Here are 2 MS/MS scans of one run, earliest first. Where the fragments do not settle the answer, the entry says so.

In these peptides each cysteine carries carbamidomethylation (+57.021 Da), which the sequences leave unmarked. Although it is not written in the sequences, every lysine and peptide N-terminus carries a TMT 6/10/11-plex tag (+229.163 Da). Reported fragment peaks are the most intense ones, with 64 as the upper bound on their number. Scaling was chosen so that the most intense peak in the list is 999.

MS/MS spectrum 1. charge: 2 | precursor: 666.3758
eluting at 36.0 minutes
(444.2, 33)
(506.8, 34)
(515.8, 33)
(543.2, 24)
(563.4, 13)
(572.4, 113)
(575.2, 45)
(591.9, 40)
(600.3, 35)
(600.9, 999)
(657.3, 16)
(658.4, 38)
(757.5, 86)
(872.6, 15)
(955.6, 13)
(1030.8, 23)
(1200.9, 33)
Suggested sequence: unassigned

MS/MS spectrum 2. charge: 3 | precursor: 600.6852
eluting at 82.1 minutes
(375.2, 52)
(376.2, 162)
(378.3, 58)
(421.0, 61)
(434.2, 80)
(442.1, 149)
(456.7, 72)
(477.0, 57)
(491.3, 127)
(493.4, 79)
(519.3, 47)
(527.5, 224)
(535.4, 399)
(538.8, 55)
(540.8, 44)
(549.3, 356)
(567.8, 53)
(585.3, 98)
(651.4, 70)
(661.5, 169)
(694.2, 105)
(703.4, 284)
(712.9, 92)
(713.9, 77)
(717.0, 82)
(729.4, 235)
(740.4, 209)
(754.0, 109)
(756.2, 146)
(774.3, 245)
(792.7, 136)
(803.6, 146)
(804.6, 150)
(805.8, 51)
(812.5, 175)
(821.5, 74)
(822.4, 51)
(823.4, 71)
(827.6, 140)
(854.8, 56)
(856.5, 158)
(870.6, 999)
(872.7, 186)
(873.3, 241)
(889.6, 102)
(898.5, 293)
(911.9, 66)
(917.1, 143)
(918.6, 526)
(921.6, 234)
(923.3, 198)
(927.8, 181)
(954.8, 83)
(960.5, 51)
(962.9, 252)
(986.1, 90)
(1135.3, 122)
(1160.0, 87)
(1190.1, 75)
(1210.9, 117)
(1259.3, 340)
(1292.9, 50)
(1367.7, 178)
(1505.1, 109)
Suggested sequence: no reliable match

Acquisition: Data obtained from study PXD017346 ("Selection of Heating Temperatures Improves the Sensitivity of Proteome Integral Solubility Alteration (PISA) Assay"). Derived from Homo sapiens. Conditions of this sample: material: cell line lysate. The protease here was trypsin. The spectra come from Orbitrap Fusion, and fragmentation was by CID. MS2 resolution: low (0.5 m/z tolerance).